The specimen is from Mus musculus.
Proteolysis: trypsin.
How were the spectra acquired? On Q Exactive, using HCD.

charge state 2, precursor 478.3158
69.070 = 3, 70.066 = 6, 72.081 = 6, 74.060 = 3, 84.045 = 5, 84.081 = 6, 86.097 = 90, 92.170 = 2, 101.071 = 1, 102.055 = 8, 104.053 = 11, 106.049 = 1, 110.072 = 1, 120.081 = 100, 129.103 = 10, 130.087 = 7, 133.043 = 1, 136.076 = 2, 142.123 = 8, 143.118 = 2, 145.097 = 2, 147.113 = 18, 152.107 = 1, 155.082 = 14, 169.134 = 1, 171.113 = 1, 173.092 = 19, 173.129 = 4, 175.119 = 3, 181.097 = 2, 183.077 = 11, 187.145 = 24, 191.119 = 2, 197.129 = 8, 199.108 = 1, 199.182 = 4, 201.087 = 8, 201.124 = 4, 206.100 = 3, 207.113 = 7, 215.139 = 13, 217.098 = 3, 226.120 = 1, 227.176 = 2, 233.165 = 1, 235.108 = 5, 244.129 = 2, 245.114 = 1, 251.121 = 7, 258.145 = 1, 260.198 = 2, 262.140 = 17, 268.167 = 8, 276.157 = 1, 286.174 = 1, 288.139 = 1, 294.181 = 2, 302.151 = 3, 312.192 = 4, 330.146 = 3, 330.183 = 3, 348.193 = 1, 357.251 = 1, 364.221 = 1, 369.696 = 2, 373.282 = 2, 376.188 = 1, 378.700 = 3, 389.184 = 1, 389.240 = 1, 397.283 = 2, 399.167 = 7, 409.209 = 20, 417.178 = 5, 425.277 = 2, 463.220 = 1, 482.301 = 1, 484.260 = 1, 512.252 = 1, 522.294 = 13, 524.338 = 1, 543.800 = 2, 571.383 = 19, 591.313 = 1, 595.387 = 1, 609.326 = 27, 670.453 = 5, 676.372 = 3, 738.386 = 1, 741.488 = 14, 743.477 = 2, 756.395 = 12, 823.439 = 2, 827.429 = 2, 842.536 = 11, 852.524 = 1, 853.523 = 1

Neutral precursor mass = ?
The neutral mass is 954.617 Da, from (m/z − 1.00728) × 2.

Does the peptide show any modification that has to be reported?
No.

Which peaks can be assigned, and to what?
147.11 is y1 +K | 260.20 is y2 +L | 373.28 is y3 +L | 571.38 is y5 +PT | 670.45 is y6 +V | 741.49 is y7 +A | 842.54 is y8 +T | 215.14 is b2 +IT | 286.17 is b3 +A | 482.30 is b5 +VP | 129.10 is y1-H2O | 130.09 is y1-NH3 | 197.13 is b2-H2O | 268.17 is b3-H2O | 187.15 is a2 | 294.18 is internal-PTL-H2O | 312.19 is internal-PTL | 425.28 is internal-PTLL | 70.07 is imm(P) | 72.08 is imm(V) | 74.06 is imm(T) | 84.08 is imm(K-NH3) | 86.10 is imm(L/I)

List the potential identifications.
ITAVPTLLK
Certainty: firm
Probable co-eluting peptide: EAFSLFDK/2 at m/z 478.74, with 201.09 is b2 | 262.14 is y2 | 409.21 is y3 | 522.29 is y4 | 609.33 is y5 | 756.40 is y6 | 827.43 is y7